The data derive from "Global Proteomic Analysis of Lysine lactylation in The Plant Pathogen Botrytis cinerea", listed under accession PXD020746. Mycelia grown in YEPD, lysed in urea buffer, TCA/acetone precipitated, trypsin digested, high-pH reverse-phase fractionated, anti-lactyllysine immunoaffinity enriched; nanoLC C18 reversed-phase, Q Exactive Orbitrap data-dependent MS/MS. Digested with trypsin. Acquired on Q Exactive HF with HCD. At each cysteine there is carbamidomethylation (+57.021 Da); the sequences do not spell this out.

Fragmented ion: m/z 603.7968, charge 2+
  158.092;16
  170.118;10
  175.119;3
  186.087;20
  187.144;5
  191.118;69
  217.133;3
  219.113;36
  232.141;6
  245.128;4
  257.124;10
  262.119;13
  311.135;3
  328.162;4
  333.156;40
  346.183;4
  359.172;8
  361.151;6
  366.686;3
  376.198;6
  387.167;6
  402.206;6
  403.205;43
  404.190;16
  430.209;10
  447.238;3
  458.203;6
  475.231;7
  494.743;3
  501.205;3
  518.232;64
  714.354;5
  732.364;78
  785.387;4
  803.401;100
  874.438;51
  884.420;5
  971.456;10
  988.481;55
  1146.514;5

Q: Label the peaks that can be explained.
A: y1 175.119, y2 232.141, y3 346.183, y4 403.205, y5 518.232, y6 732.364, y6^2+ 366.686, y7 803.401, y7^2+ 402.206, y8 874.438, y9 988.481, y9^2+ 494.743, b2 219.113, b3 333.156, b4 404.190, b5 475.231, y1-NH3 158.092, y5-NH3 501.205, y6-H2O 714.354, y7-H2O 785.387, y9-NH3 971.456, b4-NH3 387.167, b5-NH3 458.203, a2 191.118, a4 376.198, a5 447.238, NA internal 186.087, NAA internal 257.124, FN internal 262.119

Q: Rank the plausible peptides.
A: AFNAAK(hib)DGNGR (90%)

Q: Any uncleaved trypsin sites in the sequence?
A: Missed sites: 0.

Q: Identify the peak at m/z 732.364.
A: The signal at m/z 732.364 corresponds to y6, namely the last 6 residues (KDGNGR), charge 1+.